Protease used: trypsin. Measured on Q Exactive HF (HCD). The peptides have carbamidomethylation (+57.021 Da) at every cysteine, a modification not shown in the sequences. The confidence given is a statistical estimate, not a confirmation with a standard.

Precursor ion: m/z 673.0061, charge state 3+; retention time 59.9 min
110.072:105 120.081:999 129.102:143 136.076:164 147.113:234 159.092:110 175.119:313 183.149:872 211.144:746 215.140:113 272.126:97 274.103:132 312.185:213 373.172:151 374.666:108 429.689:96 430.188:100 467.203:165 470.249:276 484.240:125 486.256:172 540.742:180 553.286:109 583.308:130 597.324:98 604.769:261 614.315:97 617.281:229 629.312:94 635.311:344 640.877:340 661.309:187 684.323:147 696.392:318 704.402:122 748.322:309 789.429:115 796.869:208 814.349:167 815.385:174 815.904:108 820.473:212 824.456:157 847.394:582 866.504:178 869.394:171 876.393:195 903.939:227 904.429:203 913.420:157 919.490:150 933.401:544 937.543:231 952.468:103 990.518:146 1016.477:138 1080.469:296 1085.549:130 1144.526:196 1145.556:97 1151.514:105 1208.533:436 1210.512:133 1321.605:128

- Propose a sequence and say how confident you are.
  * LPITGDVIGAFGQMM[Oxidation]SAHR - probable, 95%

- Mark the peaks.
  175.119 y1 +R; 470.249 y4 +SAH; 617.281 y5 +M[Oxidation]; 748.322 y6 +M; 374.666 y6++; 876.393 y7 +Q; 933.401 y8 +G; 467.203 y8++; 1080.469 y9 +F; 540.742 y9++; 1151.514 y10 +A; 1208.533 y11 +G; 604.769 y11++; 1321.605 y12 +I; 661.309 y12++; 796.869 y15++ +GDV; 847.394 y16++ +T; 903.939 y17++ +I; 952.468 y18++ +P; 635.311 y18+++; 211.144 b2 +LP; 597.324 b6; 696.392 b7 +V; 866.504 b9 +IG; 937.543 b10 +A; 553.286 y5-CH4SO; 684.323 y6-CH4SO; 429.689 y7-H2O++; 430.188 y7-NH3++; 1016.477 y9-CH4SO; 1144.526 y11-CH4SO; 629.312 y12-CH4SO++; 183.149 a2; 215.140 int. IT; 272.126 int. GDV; 274.103 int. TGD; 373.172 int. TGDV; 484.240 int. PITGD; 583.308 int. PITGDV; 110.072 immonium H; 120.081 immonium F